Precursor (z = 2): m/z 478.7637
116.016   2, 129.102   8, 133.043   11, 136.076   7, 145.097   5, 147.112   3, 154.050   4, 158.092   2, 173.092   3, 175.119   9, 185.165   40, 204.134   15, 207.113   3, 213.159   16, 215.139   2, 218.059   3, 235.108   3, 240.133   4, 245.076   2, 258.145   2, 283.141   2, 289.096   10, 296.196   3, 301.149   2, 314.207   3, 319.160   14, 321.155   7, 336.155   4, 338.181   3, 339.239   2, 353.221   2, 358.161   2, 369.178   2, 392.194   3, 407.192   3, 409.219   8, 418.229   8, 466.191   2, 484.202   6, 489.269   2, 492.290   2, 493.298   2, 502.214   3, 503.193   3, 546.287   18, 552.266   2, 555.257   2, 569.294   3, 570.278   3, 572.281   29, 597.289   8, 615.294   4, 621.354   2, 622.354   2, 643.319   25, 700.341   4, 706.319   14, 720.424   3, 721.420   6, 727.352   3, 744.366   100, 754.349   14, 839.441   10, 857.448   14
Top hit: VLTAYAYR
How sure: secure, 99%
Other possibilities: none
Mods: none; Elemental formula: C45H69N11O12; Error: +0.1 ppm; Intensity explained: 60%; Bond coverage: 7 of 7; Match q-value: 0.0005
Peak labels: 175.119: y1; 338.181: y2; 409.219: y3; 572.281: y4; 643.319: y5; 744.366: y6; 857.448: y7; 213.159: b2; 314.207: b3; 158.092: y1-NH3; 321.155: y2-NH3; 392.194: y3-NH3; 555.257: y4-NH3; 839.441: y7-H2O; 296.196: b3-H2O; 185.165: a2; 145.097: int. TA-CO; 173.092: int. TA; 207.113: int. AY-CO; 215.139: int. LT; 235.108: int. AY; 336.155: int. TAY; 407.192: int. TAYA; 136.076: imm Y

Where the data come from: enzyme=trypsin. The measurements were made on Orbitrap Fusion Lumos.